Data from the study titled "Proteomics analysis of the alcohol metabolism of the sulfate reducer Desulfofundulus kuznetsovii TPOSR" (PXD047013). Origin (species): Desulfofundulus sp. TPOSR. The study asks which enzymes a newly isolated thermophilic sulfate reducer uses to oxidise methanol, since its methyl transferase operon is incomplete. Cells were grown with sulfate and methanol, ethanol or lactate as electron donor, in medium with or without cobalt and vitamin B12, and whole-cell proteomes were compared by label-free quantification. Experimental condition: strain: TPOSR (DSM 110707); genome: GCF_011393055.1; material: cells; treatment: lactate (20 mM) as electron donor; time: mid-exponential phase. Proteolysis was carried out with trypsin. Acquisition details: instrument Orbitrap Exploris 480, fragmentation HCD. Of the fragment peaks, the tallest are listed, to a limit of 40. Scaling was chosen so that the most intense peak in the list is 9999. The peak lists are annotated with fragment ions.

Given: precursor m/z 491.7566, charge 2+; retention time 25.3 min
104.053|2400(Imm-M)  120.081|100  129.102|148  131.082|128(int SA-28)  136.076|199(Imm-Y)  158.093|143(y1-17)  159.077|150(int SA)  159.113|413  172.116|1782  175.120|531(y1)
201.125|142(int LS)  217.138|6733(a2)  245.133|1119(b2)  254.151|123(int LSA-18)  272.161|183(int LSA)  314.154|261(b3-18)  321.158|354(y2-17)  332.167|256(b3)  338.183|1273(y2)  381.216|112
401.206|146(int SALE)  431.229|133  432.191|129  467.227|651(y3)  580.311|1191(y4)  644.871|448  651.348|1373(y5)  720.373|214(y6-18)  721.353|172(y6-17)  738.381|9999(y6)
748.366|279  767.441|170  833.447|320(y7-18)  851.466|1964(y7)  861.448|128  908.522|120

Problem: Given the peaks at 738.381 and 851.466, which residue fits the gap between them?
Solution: Difference 113.085, in line with leucine or isoleucine (L/I) (residue mass 113.084).

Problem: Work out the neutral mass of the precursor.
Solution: 981.499 Da; that is (m/z − 1.00728) times 2.

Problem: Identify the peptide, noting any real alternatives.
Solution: MLSALEYR (firm)

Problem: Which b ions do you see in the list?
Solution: b2 and b3.

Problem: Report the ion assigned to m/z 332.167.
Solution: m/z 332.167 is identified as b3, representing the first 3 residues (MLS), charge 1+.